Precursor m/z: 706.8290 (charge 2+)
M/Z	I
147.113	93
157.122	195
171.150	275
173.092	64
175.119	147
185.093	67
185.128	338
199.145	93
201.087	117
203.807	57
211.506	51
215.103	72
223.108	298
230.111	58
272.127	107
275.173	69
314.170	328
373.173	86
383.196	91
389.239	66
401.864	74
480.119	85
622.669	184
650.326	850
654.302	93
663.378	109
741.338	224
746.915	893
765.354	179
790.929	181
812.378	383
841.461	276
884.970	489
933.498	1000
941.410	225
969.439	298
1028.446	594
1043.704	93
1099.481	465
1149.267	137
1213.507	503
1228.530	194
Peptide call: LAEASEASNFSMR
Posterior probability: 0.99
Next best: none close
Precursor mass error: +2.3 ppm; Bond coverage: 8 of 12; From protein: Probable alpha,alpha-trehalose-phosphate synthase [UDP-forming] 7 (TPS7, Q9LMI0); Measured neutral mass: 1411.643 Da
Labelled peaks:
175.119  y1
654.302  y5
741.338  y6
812.378  y7
941.410  y8
1028.446  y9
1099.481  y10
1228.530  y11
185.128  b2
314.170  b3

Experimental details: The specimen is from Arabidopsis thaliana. The enzyme used for digestion was trypsin.